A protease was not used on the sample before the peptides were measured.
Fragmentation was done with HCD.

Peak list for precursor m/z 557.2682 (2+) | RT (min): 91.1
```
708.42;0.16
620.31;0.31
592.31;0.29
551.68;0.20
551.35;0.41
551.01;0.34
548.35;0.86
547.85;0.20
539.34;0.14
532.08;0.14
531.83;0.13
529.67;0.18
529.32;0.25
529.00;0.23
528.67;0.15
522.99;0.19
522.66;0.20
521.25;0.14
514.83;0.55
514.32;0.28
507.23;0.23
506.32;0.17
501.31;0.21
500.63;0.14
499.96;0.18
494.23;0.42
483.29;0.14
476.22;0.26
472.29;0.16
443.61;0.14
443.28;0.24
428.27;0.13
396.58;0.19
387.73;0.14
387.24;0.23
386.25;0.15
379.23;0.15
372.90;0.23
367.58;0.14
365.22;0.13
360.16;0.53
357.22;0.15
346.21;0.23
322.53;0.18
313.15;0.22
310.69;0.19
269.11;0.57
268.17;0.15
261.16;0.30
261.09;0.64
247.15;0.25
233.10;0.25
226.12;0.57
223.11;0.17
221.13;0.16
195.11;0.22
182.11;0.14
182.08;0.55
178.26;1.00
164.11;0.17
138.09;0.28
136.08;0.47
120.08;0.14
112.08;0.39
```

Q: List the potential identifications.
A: MEVFLPQSY [0.99]

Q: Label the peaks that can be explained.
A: F immonium = 120.08 | Y immonium = 136.08 | y1 = 182.08 | a2 = 233.10 | b2 = 261.09 | y2 = 269.11 | int PQS = 313.15 | b3 = 360.16 | y4-18 = 476.22 | y4 = 494.23 | b4 = 507.23 | a5 = 592.31 | b5 = 620.31

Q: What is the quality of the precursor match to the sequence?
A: The calculated m/z comes out at 557.2679, for an error of +0.6 ppm.